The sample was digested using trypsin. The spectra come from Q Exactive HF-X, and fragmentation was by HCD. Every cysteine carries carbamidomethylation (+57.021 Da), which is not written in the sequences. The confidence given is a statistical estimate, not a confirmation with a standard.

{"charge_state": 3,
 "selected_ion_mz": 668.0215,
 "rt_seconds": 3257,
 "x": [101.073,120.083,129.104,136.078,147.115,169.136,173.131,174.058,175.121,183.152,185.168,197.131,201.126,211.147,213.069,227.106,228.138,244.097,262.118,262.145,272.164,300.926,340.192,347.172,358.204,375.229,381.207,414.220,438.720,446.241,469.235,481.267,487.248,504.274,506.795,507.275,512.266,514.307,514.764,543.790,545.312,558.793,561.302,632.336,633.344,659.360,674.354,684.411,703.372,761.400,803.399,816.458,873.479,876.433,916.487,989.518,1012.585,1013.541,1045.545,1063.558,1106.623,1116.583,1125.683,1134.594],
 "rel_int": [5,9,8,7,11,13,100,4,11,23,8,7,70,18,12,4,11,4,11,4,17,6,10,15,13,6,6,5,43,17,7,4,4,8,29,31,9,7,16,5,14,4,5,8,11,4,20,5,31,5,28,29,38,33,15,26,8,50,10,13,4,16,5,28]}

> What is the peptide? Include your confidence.
#1 PIHDGIQDLPLEEVVGDR (prob. 99%)

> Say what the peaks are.
y1 at 175.12; y3 at 347.17; y4 at 446.24; y5 at 545.31; y6 at 674.35; y7 at 803.40; y8 at 916.49; y9 at 1013.54; y9++ at 507.28; b2 at 211.15; b6 at 633.34; b7 at 761.40; b7++ at 381.21; b8 at 876.43; b8++ at 438.72; b9 at 989.52; b10++ at 543.79; a2 at 183.15; internal-PLE at 340.19; internal-PLEE at 469.24; Imm-Q at 101.07